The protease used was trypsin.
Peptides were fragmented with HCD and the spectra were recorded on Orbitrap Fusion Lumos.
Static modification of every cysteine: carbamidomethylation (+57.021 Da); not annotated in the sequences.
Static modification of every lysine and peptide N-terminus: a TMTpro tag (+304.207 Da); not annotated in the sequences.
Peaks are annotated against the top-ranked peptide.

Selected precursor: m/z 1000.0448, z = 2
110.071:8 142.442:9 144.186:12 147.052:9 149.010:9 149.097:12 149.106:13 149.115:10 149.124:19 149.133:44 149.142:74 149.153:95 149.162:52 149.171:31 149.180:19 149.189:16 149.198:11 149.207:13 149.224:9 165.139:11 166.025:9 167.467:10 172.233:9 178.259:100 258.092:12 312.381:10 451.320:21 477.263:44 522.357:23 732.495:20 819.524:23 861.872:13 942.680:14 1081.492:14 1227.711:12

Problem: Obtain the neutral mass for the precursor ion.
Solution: Subtract 1.00728 from the m/z and multiply the result by 2: 1998.075 Da.

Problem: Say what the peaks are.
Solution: 477.263: b2 | 522.357: y2 | 819.524: y5 | 451.320: y1 | 732.495: y4 | 1081.492: b7

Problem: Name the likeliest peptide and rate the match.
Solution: GDAPECFVSPLAK - very high